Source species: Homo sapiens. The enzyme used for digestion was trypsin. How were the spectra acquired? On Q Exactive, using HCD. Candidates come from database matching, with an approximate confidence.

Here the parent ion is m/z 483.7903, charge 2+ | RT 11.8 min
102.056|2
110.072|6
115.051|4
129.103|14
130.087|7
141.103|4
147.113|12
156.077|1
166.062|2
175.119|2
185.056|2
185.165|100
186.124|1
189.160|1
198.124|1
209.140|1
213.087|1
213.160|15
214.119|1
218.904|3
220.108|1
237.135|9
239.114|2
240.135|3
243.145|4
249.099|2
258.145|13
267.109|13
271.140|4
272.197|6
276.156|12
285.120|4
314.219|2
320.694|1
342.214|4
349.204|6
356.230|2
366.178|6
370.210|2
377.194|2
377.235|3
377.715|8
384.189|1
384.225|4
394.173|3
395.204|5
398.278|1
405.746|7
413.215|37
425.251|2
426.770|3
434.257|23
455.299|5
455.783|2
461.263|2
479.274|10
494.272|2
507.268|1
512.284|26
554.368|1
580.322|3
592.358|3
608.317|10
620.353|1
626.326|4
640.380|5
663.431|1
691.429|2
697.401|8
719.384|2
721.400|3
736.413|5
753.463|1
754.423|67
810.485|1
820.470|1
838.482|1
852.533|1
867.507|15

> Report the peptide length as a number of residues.
Residue count: 7.

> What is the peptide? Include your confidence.
VIK(gg)VHEK
Confidence in the match: near certain

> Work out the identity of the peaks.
{"102.06": "immonium E", "110.07": "immonium H", "129.10": "y1-H2O", "130.09": "y1-NH3", "147.11": "y1", "185.17": "a2", "209.14": "int(VH-CO)", "213.16": "b2", "237.14": "int(VH)", "239.11": "int(HE-CO)", "249.10": "int(HE-H2O)", "258.15": "y2-H2O", "267.11": "int(HE)", "276.16": "y2", "314.22": "int(K(gg)V-CO)", "342.21": "int(K(gg)V)", "356.23": "int(IK(gg))", "366.18": "int(VHE)", "377.72": "y5++", "395.20": "y3-H2O", "413.22": "y3", "425.25": "y6-H2O++", "434.26": "y6++", "455.30": "b3", "479.27": "int(K(gg)VH)", "494.27": "y4-H2O", "512.28": "y4", "554.37": "b4", "592.36": "int(IK(gg)VH)", "608.32": "int(K(gg)VHE)", "663.43": "a5", "691.43": "b5", "736.41": "y5-H2O", "754.42": "y5", "820.47": "b6", "867.51": "y6"}

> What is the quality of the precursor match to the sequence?
m/z calculated: 483.7902. Resulting error: +0.2 ppm.